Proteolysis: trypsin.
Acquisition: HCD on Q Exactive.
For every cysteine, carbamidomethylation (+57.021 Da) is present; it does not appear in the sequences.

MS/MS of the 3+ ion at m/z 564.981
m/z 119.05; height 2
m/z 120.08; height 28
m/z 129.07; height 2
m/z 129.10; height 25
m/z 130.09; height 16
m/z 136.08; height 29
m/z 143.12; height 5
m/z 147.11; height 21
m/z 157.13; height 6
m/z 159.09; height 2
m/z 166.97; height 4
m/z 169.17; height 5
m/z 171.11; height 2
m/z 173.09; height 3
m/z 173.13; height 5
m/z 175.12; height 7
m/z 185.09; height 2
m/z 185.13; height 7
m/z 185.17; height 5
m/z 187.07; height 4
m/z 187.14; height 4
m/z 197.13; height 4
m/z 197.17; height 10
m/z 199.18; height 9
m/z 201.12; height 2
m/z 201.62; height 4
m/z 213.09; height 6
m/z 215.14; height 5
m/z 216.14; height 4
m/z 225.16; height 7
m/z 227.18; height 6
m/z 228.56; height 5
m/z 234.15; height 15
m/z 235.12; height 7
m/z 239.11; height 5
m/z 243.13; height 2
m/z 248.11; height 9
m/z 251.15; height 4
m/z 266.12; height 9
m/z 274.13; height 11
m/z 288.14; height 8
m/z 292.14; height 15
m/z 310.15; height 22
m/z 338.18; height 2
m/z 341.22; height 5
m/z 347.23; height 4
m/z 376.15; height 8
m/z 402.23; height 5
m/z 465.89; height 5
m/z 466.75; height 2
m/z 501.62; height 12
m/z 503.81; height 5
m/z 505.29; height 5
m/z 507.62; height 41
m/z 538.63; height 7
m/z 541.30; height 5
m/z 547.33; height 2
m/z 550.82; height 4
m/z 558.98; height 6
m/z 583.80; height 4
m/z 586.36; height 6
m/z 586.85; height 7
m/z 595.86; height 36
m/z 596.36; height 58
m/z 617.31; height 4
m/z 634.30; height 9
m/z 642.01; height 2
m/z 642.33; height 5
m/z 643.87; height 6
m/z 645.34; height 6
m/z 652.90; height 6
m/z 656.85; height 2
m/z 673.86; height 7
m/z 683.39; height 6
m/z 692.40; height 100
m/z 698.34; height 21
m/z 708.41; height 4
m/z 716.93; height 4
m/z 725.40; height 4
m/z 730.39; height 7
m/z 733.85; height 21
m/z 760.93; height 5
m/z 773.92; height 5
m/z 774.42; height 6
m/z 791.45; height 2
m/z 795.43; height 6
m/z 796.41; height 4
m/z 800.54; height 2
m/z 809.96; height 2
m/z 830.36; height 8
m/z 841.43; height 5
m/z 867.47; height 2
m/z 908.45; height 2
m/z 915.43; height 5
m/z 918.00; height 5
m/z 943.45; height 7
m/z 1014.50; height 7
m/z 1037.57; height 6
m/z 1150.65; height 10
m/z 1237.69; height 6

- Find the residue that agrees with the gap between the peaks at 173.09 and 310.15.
  Taking the difference yields 137.06, in agreement with histidine (H), residue mass 137.06.

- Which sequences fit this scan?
  #1 ATHPDEELLRALLSK	99%

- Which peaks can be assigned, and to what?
  y1 147.11; y2 234.15; y3 347.23; y7 800.54; y10++ 586.36; y11++ 643.87; y12++ 692.40; y13++ 760.93; y13+++ 507.62; y14+++ 541.30; b2 173.09; b3 310.15; b11++ 617.31; b12++ 673.86; b13++ 730.39; b14++ 773.92; y1-H2O 129.10; y1-NH3 130.09; y2-H2O 216.14; y12-H2O++ 683.39; b3-H2O 292.14; parent-H2O+++ 558.98; y10++ isotope 586.85; b14++ isotope 774.42